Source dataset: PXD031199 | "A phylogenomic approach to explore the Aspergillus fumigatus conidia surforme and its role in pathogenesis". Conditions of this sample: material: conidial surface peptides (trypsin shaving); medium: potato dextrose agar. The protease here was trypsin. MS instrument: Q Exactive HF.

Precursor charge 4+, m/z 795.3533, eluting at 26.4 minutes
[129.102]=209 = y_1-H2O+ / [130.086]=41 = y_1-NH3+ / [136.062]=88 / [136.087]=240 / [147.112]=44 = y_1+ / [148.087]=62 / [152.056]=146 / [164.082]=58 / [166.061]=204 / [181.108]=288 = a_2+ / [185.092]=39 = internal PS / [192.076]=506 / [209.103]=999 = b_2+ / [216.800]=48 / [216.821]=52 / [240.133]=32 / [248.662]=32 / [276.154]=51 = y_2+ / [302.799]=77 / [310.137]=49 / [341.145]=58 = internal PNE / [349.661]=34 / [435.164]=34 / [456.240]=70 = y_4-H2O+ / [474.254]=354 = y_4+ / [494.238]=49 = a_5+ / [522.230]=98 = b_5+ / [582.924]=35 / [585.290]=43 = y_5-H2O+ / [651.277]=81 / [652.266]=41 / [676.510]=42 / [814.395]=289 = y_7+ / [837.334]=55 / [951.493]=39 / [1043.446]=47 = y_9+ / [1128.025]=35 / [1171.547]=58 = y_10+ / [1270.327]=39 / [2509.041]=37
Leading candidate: AHPSEAHEGEEQTSADAM(ox)IKNDPNEPTEK
Confidence in the match: strong
Competing matches: none found
Formula: C129H200N38O54S | Theoretical neutral mass: 3177.3793 Da | Error: +1.5 ppm | Share of listed intensity explained: 57% | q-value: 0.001 | Precursor neutral mass: 3177.384 Da